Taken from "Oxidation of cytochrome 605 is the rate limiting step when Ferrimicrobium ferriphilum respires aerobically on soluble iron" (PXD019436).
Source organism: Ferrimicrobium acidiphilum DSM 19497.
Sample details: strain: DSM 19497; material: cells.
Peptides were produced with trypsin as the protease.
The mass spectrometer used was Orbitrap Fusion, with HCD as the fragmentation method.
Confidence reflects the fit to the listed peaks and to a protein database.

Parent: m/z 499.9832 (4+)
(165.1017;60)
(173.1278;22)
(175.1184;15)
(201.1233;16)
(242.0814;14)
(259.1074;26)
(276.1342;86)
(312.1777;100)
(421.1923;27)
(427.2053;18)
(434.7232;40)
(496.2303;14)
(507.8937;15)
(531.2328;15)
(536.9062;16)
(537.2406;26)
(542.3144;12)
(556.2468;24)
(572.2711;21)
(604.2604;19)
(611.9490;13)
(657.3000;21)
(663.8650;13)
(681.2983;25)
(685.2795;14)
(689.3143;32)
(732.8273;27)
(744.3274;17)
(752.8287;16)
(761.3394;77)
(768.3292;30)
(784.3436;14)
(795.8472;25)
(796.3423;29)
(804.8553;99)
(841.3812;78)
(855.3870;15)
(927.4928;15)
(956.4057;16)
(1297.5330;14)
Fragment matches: 175.12 is y1, 312.18 is y2, 427.21 is y3, 556.25 is y4, 657.30 is y5, 744.33 is y6, 841.38 is y7, 421.19 is y7^2, 956.41 is y8, 604.26 is y10^2, 689.31 is y12^2, 732.83 is y13^2, 761.34 is y14^2, 507.89 is y14^3, 804.86 is y15^2, 536.91 is y15^3, 276.13 is b2, 752.83 is y14-NH3^2, 795.85 is y15-H2O^2, 796.34 is y15-NH3^2, 259.11 is b2-NH3, 173.13 is internal LS-CO, 201.12 is internal LS, 537.24 is y15^3 13C
Putative IDs:
  FQLSGSGLNHDPSTEDHR (99%)
Modified residues: none
Elemental formula: C83H125N27O31
Theoretical neutral mass: 1995.9035 Da
Protein match: Teichoic acids export ATP-binding protein TagH (tagH, A0A0D8FVE7)
Protein positions: 240-257
Neutral mass: 1995.904 Da
Stretches of unproven order: F1-Q2, G7-L8, N9-H10
Looks chimeric with: FHGPMDVAM(+15.99)GAPGGDPNRR, 4+, precursor 500.23. Ions: 542.31 is y4, 685.28 is b6, 784.34 is b7, 855.39 is b8